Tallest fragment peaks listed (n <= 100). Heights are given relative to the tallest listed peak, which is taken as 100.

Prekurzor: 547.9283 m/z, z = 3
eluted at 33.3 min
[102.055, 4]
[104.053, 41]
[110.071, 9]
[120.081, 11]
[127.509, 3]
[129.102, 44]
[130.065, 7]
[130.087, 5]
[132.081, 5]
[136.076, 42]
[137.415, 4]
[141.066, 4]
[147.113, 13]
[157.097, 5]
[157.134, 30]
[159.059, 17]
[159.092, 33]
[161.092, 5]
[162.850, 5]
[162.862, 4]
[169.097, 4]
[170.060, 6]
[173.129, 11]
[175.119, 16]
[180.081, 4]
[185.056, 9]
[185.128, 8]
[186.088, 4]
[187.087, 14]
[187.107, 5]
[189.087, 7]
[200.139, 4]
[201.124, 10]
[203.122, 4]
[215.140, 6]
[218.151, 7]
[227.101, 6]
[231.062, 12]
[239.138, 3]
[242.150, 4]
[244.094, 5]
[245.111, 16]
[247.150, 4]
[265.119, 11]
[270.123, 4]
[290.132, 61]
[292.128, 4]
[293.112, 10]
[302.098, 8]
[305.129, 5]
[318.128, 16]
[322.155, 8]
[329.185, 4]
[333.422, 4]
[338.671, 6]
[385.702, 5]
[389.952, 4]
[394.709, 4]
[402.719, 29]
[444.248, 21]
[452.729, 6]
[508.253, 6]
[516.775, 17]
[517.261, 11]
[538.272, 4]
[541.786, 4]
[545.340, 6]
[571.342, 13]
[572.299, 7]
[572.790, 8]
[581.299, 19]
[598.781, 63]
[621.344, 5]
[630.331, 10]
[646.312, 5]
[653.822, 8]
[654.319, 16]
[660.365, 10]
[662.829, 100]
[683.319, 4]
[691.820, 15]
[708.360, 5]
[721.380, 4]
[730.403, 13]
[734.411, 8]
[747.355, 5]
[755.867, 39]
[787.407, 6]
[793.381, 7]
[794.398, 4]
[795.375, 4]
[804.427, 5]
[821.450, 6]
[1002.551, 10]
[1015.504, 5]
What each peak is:
147.113 → y1 +K
804.427 → y6
402.719 → y6^2+
516.775 → y8^2+ +LD
581.299 → y9^2+ +E
662.829 → y10^2+ +Y
755.867 → y11^2+ +W
318.128 → b2 +MW
129.102 → y1-18
130.087 → y1-17
787.407 → y6-17
653.822 → y10-18^2+
654.319 → y10-17^2+
747.355 → y11-17^2+
290.132 → a2
265.119 → YE-28 internal
293.112 → YE internal
102.055 → imm. E
104.053 → imm. M
136.076 → imm. Y
159.092 → imm. W
Match: MWYELDEESRRK
Confidence in the match: almost certain
PTMs: none | Elemental formula: C71H108N20O23S | Calculated monoisotopic mass: 1640.7617 Da | Mass error: +0.8 ppm | Explained intensity: 47% | Backbone bonds with an ion: 6 of 11 | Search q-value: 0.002 | Source protein: DNA-directed RNA polymerase I subunit RPA1 (POLR1A, O95602) | Protein's organism: Homo sapiens | Precursor neutral mass: 1640.763 Da | Order not shown by the fragments: L5-D6, E7-R11

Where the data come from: This one is from Homo sapiens. Sample details: treatment: untreated. Protease for the digest: trypsin. Spectra were recorded on Orbitrap Exploris 240 using HCD fragmentation.